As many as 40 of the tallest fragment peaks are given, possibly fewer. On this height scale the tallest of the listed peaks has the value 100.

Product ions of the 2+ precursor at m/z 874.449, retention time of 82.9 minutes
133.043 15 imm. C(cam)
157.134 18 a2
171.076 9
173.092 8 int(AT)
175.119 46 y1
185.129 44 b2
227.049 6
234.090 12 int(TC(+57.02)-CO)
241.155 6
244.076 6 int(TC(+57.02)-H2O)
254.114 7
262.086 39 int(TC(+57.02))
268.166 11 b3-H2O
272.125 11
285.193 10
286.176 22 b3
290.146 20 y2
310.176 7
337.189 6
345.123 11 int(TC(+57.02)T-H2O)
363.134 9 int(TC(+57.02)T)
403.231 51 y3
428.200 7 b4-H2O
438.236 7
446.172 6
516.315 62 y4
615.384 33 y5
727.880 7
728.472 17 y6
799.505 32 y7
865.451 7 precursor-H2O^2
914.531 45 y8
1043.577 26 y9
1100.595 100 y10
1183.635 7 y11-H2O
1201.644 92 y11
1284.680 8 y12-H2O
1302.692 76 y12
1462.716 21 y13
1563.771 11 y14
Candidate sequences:
- LATC(+57.02)TTGEDALVILDR - very high
Monoisotopic mass: 1746.8822 Da | Backbone bonds with an ion: 14 of 15 | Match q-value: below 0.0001 | Taxon: Paracoccus denitrificans

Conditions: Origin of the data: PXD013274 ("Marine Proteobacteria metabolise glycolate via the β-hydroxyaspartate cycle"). The biological material was derived from Paracoccus denitrificans PD1222. Sample details: strain: PD1222; material: cells; time: mid-exponential phase; extract: SDS lysate, tryptic peptides (SP3). enzyme=trypsin. The mass spectrometer used for acquisition was Q Exactive.